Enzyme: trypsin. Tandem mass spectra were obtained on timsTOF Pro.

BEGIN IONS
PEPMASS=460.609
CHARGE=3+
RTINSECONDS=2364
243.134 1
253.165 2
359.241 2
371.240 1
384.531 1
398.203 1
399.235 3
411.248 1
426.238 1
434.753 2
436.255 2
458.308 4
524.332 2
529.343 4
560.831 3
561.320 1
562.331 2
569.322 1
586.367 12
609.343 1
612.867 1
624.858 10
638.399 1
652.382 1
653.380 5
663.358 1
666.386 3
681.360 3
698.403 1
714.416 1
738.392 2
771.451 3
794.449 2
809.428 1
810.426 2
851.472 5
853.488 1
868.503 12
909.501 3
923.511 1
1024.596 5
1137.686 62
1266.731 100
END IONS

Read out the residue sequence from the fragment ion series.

Precursor (3+) at m/z 460.609: neutral mass 1378.805 Da.

y series, C-terminal residue first, counted from water plus a proton (19.018):
y? 359.241: +340.223 = residues left unassigned
y? 458.308: +99.067 = V
y? 529.343: +71.035 = A
y? 586.367: +57.024 = G
y? 714.416: +128.049 = Q
y? 771.451: +57.035 = G
y? 868.503: +97.052 = P
y? 1024.596: +156.093 = R
y? 1137.686: +113.090 = L/I
y? 1266.731: +129.045 = E
What remains between the final y ion and the whole peptide (MH+)? 113.08 = L/I

b ladder, read from the N-terminal end, beginning with a proton (1.007):
b2 243.134: +242.127 = a gap (could be E + L/I, or K + N, in either order)
b? 666.386: +423.252 = residues left unassigned
b? 794.449: +128.063 = Q
b? 851.472: +57.023 = G

What the steps support is LELRPGQGAV{340.223}; they leave the rest open. L is written for L/I.

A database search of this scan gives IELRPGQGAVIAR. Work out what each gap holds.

340.223 Da is IAR, whose residues add up to 340.222.
Its calculated mass is 1378.804 Da, and the precursor gives 1378.805.

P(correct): 0.99
Fragment matches: y(12) = 1266.73 | y(11) = 1137.69 | y(9) = 868.50 | y(6) = 586.37 | y(12)-H2O^2+ = 624.86 | y(10) = 1024.60 | b(8) = 851.47 | y(5) = 529.34 | y(4) = 458.31 | y(8) = 771.45 | internal-ELR = 399.24 | y(11)-NH3^2+ = 560.83 | b(6) = 666.39 | y(9)^2+ = 434.75 | b(7) = 794.45 | y(3) = 359.24 | y(7) = 714.42 | a(6) = 638.40 | b(8)^2+ = 426.24 | b(2) = 243.13